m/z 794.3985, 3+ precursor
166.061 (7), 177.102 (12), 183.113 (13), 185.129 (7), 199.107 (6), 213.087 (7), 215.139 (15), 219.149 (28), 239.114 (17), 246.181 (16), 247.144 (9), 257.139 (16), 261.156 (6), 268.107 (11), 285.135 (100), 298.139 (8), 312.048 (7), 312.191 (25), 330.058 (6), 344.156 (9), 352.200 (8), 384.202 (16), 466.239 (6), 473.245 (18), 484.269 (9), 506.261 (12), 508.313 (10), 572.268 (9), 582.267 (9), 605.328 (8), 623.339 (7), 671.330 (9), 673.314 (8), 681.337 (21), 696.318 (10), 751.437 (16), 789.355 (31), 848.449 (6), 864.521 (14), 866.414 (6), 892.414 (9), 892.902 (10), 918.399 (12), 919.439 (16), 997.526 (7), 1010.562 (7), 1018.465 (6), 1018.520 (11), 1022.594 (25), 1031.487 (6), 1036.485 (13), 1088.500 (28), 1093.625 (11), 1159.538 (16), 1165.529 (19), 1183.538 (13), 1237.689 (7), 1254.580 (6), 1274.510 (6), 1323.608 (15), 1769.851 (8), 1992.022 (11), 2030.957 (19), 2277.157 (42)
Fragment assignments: 285.135 (b2), 1022.594 (y9), 246.181 (y2), 384.202 (b3), 751.437 (y6), 1159.538 (b10), 257.139 (a2), 864.521 (y7), 506.261 (internal KDYV), 1093.625 (y10), 508.313 (y4), 572.268 (b4), 344.156 (b5 2+), 605.328 (y5-H2O), 623.339 (y5)
What it could be: {"FHVM[Carbamidomethyl]DVQGSTEASAIKDYVVK": "probable, 85%", "other": "outside chance, 15%"}
Mods: carbamidomethylation on M4
Formula: C105H165N27O34S
Precursor mass error: +0.2 ppm
Share of listed intensity explained: 32%
Cleavages seen: 12 of 20
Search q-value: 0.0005
Protein's organism: Mus musculus
Measured neutral mass: 2380.174 Da
Residues the ladder does not order: F1-H2, V6-T10, S13-A14, Y18-V19, V20-K21

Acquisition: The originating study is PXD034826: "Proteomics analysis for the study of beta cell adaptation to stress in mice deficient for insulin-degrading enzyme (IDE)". Material from Mus musculus was analysed. Conditions of this sample: strain: NOD; material: pancreatic islets. Digested with trypsin. The peptides were measured on timsTOF. Peaks come from MaxQuant's processed lists, in which most multiply charged fragments are given as 1+.